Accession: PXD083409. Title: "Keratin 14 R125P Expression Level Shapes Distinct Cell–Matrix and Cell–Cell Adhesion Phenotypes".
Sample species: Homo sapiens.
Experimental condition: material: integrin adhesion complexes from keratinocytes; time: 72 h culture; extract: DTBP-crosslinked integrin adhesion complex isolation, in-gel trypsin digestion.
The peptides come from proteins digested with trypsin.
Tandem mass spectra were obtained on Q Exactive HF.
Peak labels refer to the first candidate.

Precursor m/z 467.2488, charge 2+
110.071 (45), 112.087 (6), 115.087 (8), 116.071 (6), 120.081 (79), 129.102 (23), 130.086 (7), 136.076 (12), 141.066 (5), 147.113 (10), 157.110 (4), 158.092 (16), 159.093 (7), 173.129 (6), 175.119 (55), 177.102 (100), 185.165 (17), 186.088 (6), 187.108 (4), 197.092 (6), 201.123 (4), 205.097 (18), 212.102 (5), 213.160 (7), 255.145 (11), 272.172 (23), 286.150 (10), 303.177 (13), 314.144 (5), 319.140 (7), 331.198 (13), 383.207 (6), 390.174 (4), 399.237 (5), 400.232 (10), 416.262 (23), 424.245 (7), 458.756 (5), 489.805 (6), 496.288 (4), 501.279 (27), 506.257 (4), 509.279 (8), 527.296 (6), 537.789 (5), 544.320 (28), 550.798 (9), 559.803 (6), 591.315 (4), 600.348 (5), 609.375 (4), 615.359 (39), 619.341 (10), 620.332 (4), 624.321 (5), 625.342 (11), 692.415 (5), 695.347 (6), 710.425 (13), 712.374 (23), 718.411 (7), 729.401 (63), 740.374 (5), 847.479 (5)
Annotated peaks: 175.119 is y1 +R, 303.177 is y2 +Q, 416.262 is y3 +L, 544.320 is y4 +Q, 615.359 is y5 +A, 729.401 is y6 +N, 205.097 is b2 +GF, 319.140 is b3 +N, 390.174 is b4 +A, 157.110 is y1-H2O, 158.092 is y1-NH3, 286.150 is y2-NH3, 399.237 is y3-NH3, 527.296 is y4-NH3, 712.374 is y6-NH3, 177.102 is a2, 186.088 is int. NA, 314.144 is int. NAQ, 112.087 is imm R-NH3, 120.081 is imm F
Plausible peptides:
1. GFNAQLQR 99%
Mods: none; Calculated mass: 932.4828 Da; Mass error: +0.2 ppm; Matched intensity: 56%; Cleavages seen: 6 of 7; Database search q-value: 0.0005; From protein: Laminin subunit beta-3 (LAMB3, Q13751); Organism: Homo sapiens